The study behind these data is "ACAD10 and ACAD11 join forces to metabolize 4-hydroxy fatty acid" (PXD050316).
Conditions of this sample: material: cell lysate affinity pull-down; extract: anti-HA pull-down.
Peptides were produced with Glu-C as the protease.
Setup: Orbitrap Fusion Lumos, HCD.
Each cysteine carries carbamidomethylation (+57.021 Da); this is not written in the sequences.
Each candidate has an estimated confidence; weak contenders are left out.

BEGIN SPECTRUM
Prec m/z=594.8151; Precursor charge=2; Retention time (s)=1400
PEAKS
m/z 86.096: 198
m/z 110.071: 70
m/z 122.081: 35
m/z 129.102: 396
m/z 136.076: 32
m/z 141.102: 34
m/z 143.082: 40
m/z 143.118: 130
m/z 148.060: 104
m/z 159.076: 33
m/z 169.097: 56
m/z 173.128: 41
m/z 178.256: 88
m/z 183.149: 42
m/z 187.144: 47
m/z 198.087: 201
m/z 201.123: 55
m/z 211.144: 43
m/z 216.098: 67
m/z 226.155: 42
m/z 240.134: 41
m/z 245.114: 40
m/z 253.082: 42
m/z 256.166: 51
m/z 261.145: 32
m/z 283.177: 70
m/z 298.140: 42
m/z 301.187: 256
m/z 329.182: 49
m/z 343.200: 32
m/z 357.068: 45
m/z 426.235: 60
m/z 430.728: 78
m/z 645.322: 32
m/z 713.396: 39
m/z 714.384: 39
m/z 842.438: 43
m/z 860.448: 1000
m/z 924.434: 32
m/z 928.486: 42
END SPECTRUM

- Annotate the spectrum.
  148.060 is y1 +E | 261.145 is y2 +L | 860.448 is y8 | 430.728 is y8^2+ | 159.076 is b2 +AS | 216.098 is b3 +G | 329.182 is b4 +I | 426.235 is b5 +P | 928.486 is b10 | 842.438 is y8-H2O | 198.087 is b3-H2O | 301.187 is a4 | 173.128 is SL-CO internal | 183.149 is IP-CO internal | 201.123 is SL internal | 211.144 is IP internal | 86.096 is imm. L/I

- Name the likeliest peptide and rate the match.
  ASGIPSRTASLE
ID confidence: firm, 99%